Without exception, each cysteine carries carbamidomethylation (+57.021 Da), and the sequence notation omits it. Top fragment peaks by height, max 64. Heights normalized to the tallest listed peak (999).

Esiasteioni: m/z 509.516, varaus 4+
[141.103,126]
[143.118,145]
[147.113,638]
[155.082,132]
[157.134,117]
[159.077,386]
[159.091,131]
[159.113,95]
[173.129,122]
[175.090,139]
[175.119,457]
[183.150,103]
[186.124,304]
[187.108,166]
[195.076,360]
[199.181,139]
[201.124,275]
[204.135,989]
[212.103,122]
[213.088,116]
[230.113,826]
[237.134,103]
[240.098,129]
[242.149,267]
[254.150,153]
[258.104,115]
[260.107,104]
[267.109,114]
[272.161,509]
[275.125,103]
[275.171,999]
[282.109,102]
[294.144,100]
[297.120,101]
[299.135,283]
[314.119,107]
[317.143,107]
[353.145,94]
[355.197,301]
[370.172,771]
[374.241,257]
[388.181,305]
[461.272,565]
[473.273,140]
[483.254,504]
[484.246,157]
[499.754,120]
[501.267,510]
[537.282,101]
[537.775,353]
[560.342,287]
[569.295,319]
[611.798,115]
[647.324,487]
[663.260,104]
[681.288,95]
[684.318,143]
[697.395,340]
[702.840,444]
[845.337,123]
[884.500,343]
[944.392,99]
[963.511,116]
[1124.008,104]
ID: TQSALLQAMQEHHVSVAGK (very strong)
Modified residues: none
Monoisotopic mass: 2034.0317 Da
Intensity explained: 70%
Cleavages seen: 14 of 18
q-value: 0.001
Neutral mass: 2034.035 Da
Marked peaks:
[141.103,126] unassigned
[143.118,145] unassigned
[147.113,638] y_1
[155.082,132] unassigned
[157.134,117] unassigned
[159.077,386] internal SA
[159.091,131] unassigned
[159.113,95] unassigned
[173.129,122] unassigned
[175.090,139] unassigned
[175.119,457] unassigned
[183.150,103] unassigned
[186.124,304] y_2-18
[187.108,166] y_2-17
[195.076,360] unassigned
[199.181,139] unassigned
[201.124,275] unassigned
[204.135,989] y_2
[212.103,122] b_2-18
[213.088,116] b_2-17
[230.113,826] b_2
[237.134,103] internal HV
[240.098,129] unassigned
[242.149,267] internal LQ
[254.150,153] unassigned
[258.104,115] unassigned
[260.107,104] internal MQ
[267.109,114] internal EH
[272.161,509] y_6-17^2
[275.125,103] internal HH
[275.171,999] y_3
[282.109,102] unassigned
[294.144,100] unassigned
[297.120,101] unassigned
[299.135,283] b_3-18
[314.119,107] unassigned
[317.143,107] b_3
[353.145,94] unassigned
[355.197,301] unassigned
[370.172,771] b_4-18
[374.241,257] y_4
[388.181,305] b_4
[461.272,565] y_5
[473.273,140] a_5
[483.254,504] b_5-18
[484.246,157] b_5-17
[499.754,120] unassigned
[501.267,510] b_5
[537.282,101] y_10-18^2
[537.775,353] y_10-17^2
[560.342,287] y_6
[569.295,319] unassigned
[611.798,115] y_11^2
[647.324,487] y_12^2
[663.260,104] unassigned
[681.288,95] unassigned
[684.318,143] unassigned
[697.395,340] y_7
[702.840,444] y_13-17^2
[845.337,123] unassigned
[884.500,343] unassigned
[944.392,99] unassigned
[963.511,116] y_9
[1124.008,104] unassigned

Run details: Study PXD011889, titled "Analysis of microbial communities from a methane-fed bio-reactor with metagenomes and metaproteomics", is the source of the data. The sample: organism: bioreactor microbial community (Methylocystis, Pseudoxanthomonas, Meiothermus); treatment: methane with selenate as electron acceptor. The proteins had been digested by trypsin. The spectra come from Q Exactive Plus, and fragmentation was by HCD.